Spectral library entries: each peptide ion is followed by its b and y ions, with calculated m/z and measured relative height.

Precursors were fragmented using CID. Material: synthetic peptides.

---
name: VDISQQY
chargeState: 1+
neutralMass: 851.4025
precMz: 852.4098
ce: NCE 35
mzs: [310.140,328.187,415.219,438.198,525.230,543.277,638.314,671.336]
intensities: [0.07,0.04,0.04,0.07,0.25,0.41,0.14,1.00]
ann: ["y2","b3","b4","y3","y4","b5","y5","b6"]

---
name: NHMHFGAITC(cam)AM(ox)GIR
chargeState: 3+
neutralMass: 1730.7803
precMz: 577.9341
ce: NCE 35
mzs: [175.119,246.634,252.109,260.608,282.152,288.203,334.142,345.224,362.653,383.150,398.171,412.691,454.713,469.233,492.260,504.752,505.237,520.208,533.263,563.297,585.253,606.797,620.771,667.277,675.326,694.289,722.800,723.328,724.298,740.846,779.342,795.336,809.376,824.375,908.420,937.459,1008.497,1009.467,1065.518]
intensities: [0.04,0.01,0.07,0.01,0.01,0.03,0.05,0.17,0.24,0.05,0.72,0.43,0.80,0.12,0.21,0.05,0.50,0.23,0.05,0.46,0.10,0.15,0.18,0.05,0.04,0.25,0.07,0.84,0.46,0.16,0.38,0.32,0.01,1.00,0.26,0.10,0.03,0.05,0.04]
ann: ["y1","y4^2+","b2","b4^2+","y5^2+","y2","b5^2+","y3","b6^2+","b3","b7^2+","y7^2+","b8^2+","y8^2+","y4","y9^2+","b9^2+","b4","y10^2+","y5","b10^2+","y11^2+","b11^2+","b5","y12^2+","b12^2+","b13^2+","y6","b6","y13^2+","b14^2+","b7","y14^2+","y7","b8","y8","y9","b9","y10"]

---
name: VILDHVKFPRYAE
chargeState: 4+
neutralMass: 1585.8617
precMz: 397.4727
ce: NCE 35
mzs: [148.060,213.160,326.244,382.873,421.216,458.910,480.610,496.605,505.277,538.262,573.806,631.320,635.315,687.862]
intensities: [0.01,0.06,0.06,0.07,0.01,1.00,0.06,0.53,0.02,0.02,0.02,0.05,0.02,0.02]
ann: ["y1","b2","b3","y9^3+","y10^3+","y11^3+","b12^3+","y12^3+","y8^2+","y4","y9^2+","y10^2+","y5","y11^2+"]

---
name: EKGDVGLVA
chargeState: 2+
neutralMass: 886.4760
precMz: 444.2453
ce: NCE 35
mzs: [189.123,258.145,302.207,315.166,350.187,359.229,379.724,399.721,430.193,458.297,529.262,586.283,630.346,699.367,798.436]
intensities: [0.28,0.03,0.02,0.03,0.06,0.12,0.03,1.00,0.08,0.02,0.06,0.06,0.04,0.54,0.13]
ann: ["y2","b2","y3","b3","b7^2+","y4","y8^2+","b8^2+","b4","y5","b5","b6","y7","b7","b8"]

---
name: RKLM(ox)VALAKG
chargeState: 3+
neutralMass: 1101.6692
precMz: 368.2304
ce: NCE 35
mzs: [199.647,204.134,275.171,279.684,285.203,322.699,353.202,358.218,388.255,398.287,409.744,414.760,450.278,459.293,473.791,514.326,545.323,558.361,644.391,715.428]
intensities: [0.21,0.21,0.18,0.03,0.09,0.15,0.09,0.27,0.52,0.12,0.06,0.58,1.00,0.76,0.03,0.09,0.12,0.21,0.06,0.12]
ann: ["b3^2+","y2","y3","y6^2+","b2","b5^2+","y7^2+","b6^2+","y4","b3","y8^2+","b7^2+","b8^2+","y5","y9^2+","b9^2+","b4","y6","b5","b6"]

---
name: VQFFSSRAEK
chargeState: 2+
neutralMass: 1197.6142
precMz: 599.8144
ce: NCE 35
mzs: [228.134,276.155,295.666,347.193,375.203,462.240,486.251,503.294,522.271,526.762,550.280,590.326,677.358,696.335,824.426,852.436,923.473,971.495,1052.516]
intensities: [0.31,0.03,0.01,0.03,0.16,0.01,0.36,0.04,0.02,0.02,0.23,0.21,0.29,0.04,0.45,0.06,0.06,1.00,0.23]
ann: ["b2","y2","y5^2+","y3","b3","b8^2+","y8^2+","y4","b4","b9^2+","y9^2+","y5","y6","b6","y7","b7","b8","y8","b9"]

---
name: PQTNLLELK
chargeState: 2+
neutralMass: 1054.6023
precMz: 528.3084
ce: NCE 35
mzs: [260.197,327.166,389.239,415.753,441.209,502.324,554.293,615.408,667.377,729.451,796.420,830.498,909.504]
intensities: [0.70,0.10,0.70,0.10,0.10,1.00,0.20,0.40,0.40,0.60,0.50,0.40,0.30]
ann: ["y2","b3","y3","y7^2+","b4","y4","b5","y5","b6","y6","b7","y7","b8"]

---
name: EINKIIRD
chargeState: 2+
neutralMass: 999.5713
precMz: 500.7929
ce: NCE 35
mzs: [243.134,290.146,299.682,322.708,356.224,357.177,379.730,403.230,434.274,436.272,485.272,516.314,598.356,644.409,711.440,758.452,867.541]
intensities: [0.15,0.28,0.01,0.01,0.04,0.04,0.40,0.45,1.00,0.09,0.08,0.58,0.06,0.13,0.15,0.28,0.05]
ann: ["b2","y2","b5^2+","y5^2+","b6^2+","b3","y6^2+","y3","b7^2+","y7^2+","b4","y4","b5","y5","b6","y6","b7"]

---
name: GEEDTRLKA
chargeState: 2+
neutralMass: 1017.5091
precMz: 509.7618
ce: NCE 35
mzs: [187.071,218.150,294.695,316.114,331.234,352.208,401.190,416.730,431.141,465.238,481.251,487.335,532.189,588.383,688.290,703.410,801.374,832.452,929.469]
intensities: [0.48,0.09,0.04,0.07,0.17,0.07,0.10,1.00,0.19,0.26,0.20,0.38,0.06,0.55,0.43,0.57,0.77,0.36,0.04]
ann: ["b2","y2","y5^2+","b3","y3","y6^2+","b7^2+","y7^2+","b4","b8^2+","y8^2+","y4","b5","y5","b6","y6","b7","y7","b8"]

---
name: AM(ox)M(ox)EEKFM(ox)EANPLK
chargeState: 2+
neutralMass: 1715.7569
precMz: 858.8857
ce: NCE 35
mzs: [357.250,366.115,471.293,495.158,542.330,547.289,588.224,611.810,623.743,624.200,671.372,676.332,729.291,749.849,752.295,785.833,818.408,823.367,899.364,965.476,1046.399,1093.571,1175.442,1222.614,1246.479,1351.656,1360.522,1570.659]
intensities: [0.63,0.11,0.26,0.11,0.58,0.05,0.05,0.11,0.05,0.26,0.21,0.05,0.21,0.37,0.58,0.26,1.00,0.26,0.16,0.32,0.05,0.26,0.16,0.16,0.11,0.11,0.47,0.05]
ann: ["y3","b3","y4","b4","y5","y9^2+","b9^2+","y10^2+","b10^2+","b5","y6","y11^2+","b12^2+","y12^2+","b6","b13^2+","y7","y13^2+","b7","y8","b8","y9","b9","y10","b10","y11","b11","b13"]

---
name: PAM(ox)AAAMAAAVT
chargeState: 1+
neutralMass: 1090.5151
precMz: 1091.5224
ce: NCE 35
mzs: [458.207,529.244,660.284,705.360,731.321,802.359,873.396,972.464]
intensities: [0.02,0.03,0.06,0.01,0.13,0.23,0.68,1.00]
ann: ["b5","b6","b7","y8","b8","b9","b10","b11"]